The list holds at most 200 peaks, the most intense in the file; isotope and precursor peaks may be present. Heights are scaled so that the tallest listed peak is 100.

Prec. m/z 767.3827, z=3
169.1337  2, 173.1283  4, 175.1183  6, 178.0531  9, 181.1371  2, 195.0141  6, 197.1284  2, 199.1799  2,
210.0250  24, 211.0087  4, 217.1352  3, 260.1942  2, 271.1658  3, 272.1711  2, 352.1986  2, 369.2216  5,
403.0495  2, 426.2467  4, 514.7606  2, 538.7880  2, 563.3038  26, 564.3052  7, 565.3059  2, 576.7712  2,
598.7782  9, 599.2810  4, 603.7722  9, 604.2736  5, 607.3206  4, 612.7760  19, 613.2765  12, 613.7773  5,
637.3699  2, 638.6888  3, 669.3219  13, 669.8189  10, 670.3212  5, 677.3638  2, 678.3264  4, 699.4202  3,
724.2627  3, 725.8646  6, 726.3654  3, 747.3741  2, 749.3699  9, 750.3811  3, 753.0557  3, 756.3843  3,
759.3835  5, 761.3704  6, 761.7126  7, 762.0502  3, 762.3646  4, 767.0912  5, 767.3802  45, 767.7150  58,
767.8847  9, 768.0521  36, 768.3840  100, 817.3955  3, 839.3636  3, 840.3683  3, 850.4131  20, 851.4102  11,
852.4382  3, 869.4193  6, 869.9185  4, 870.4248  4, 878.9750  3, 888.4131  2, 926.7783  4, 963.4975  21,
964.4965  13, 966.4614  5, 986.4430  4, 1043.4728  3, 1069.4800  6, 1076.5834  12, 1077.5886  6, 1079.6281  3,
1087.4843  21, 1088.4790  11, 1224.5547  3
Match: C(+39.99)EDRPVVFTHLLTADHGPPR
Confidence: 70%
Alternative assignments: something unlisted (prob. 30%)
Fragment annotation: 169.1337 = int(PV-CO) | 175.1183 = y1+ | 197.1284 = int(PV) | 352.1986 = y3-NH3+ | 369.2216 = y3+ | 426.2467 = y4+ | 538.7880 = y10++ | 563.3038 = y5+ | 564.3052 = y5+ isotope | 565.3059 = y5+ 2nd isotope | 603.7722 = b10-H2O++ | 604.2736 = b10-H2O++ isotope | 607.3206 = y11++ | 612.7760 = b10++ | 613.2765 = b10++ isotope | 613.7773 = b10++ 2nd isotope | 669.3219 = b11++ | 669.8189 = b11++ isotope | 670.3212 = b11++ 2nd isotope | 678.3264 = y6+ | 725.8646 = b12++ | 726.3654 = b12++ isotope | 749.3699 = y7+ | 761.3704 = precursor-H2O+++ | 767.3802 = precursor+++ | 767.7150 = precursor+++ isotope | 768.0521 = precursor+++ 2nd isotope | 839.3636 = b7+ | 840.3683 = b7+ isotope | 850.4131 = y8+ | 851.4102 = y8+ isotope | 869.4193 = b15++ | 869.9185 = b15++ isotope | 870.4248 = b15++ 2nd isotope | 878.9750 = y16++ | 963.4975 = y9+ | 964.4965 = y9+ isotope | 966.4614 = b17++ | 986.4430 = b8+ | 1069.4800 = b9-H2O+ | 1076.5834 = y10+ | 1077.5886 = y10+ isotope | 1087.4843 = b9+ | 1088.4790 = b9+ isotope | 1224.5547 = b10+

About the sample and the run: The study covers Homo sapiens and Mus musculus. Protein digestion was performed with trypsin. Instrument: Q Exactive.